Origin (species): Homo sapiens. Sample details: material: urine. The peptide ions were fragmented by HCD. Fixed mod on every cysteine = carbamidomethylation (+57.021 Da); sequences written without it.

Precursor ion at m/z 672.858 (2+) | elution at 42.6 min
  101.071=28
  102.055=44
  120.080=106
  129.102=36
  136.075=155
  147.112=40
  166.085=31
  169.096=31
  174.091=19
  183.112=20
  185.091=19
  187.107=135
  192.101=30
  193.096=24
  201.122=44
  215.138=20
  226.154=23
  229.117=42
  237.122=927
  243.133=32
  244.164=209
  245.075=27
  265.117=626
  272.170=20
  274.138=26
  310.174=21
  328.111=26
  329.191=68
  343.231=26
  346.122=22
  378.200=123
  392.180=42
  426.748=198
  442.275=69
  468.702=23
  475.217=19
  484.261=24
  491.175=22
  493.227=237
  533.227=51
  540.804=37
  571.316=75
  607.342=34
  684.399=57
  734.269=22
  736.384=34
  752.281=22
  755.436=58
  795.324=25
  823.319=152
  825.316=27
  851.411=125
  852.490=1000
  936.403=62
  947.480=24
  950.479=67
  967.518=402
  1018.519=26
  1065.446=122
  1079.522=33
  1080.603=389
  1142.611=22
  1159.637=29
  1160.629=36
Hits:
- TYLDPALELGPR: confident, 99%
Modifications: none; Molecular formula: C61H97N15O19; Share of listed intensity explained: 72%; Species: Homo sapiens
Annotated peaks: y8 (852.490); a2 (237.122); b2 (265.117); y9 (967.518); y10 (1080.603); b4 (493.227); y8++ (426.748); immonium Y (136.075); b3 (378.200); y5 (571.316); y4 (442.275); y3 (329.191); y7 (755.436); y6 (684.399); immonium E (102.055); internal LD-CO (201.122); internal YLD (392.180); internal LD (229.117); y10++ (540.804); internal LE (243.133); internal PA (169.096); y9++ (484.261); y2 (272.170); internal LE-CO (215.138); b4-H2O (475.217)